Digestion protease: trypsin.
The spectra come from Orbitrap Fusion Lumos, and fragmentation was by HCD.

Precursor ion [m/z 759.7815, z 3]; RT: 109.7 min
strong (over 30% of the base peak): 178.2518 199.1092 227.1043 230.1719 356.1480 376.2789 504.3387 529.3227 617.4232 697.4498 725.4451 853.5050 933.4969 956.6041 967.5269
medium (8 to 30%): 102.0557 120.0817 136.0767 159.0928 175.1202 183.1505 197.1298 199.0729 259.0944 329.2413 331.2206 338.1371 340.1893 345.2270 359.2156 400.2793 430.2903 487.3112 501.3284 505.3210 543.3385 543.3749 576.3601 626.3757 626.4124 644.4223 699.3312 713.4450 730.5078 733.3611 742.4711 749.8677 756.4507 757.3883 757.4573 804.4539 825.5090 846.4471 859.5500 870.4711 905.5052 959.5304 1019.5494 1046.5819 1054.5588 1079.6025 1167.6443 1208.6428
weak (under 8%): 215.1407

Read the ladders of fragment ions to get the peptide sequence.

Precursor m/z = 759.7815, charge = 3+, neutral mass = 2276.323 Da.

Here is the y series, read from the C-terminus and starting from water plus a proton (19.018):
y1 376.2789: +357.2611 = K(+229.16)
y2 504.3387: +128.0598 = Q
y3 617.4232: +113.0845 = L/I
y4 730.5078: +113.0846 = L/I
y5 859.5500: +129.0422 = E
y6 956.6041: +97.0541 = P
Taking the last y ion from MH+ leaves 1320.73 = an open gap

b series, read from the N-terminus, beginning at a proton (1.007):
b2 400.2793: +399.2720 = a gap consistent with A + V, or G + L/I, after taking off the terminal +229.16
b3 529.3227: +129.0434 = E
b4 626.3757: +97.0530 = P
b5 725.4451: +99.0694 = V
b6 853.5050: +128.0599 = Q
b8 1079.6025: +226.0975 = a gap consistent with E + P
b9 1208.6428: +129.0403 = E

b 1208.6428 plus y 956.6041 differs from the neutral mass plus two protons by 113.09 = L/I

From these steps alone: [gap 399.2720]EPVQ[gap 226.0975]ELPELLQK(tmt). L = Leu or Ile.

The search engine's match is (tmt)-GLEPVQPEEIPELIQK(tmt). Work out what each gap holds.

399.2720 Da is (tmt)-GL, whose residues add up to 399.268.
226.0975 Da is PE, whose residues add up to 226.095.
Whole peptide: calculated 2276.303 Da, measured 2276.323.

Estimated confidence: 99%
Fragment ions:
853.5050 → b6+
529.3227 → b3+
230.1719 → intact tag
956.6041 → y6+
356.1480 → int PEE
376.2789 → y1+
504.3387 → y2+
725.4451 → b5+
617.4232 → y3+
697.4498 → a5+
340.1893 → int LEP
1208.6428 → b9+
825.5090 → a6+
626.3757 → b4+
730.5078 → y4+
400.2793 → b2+
102.0557 → imm E
487.3112 → y2-NH3+
338.1371 → int PEE-H2O
501.3284 → a3+
859.5500 → y5+
1079.6025 → b8+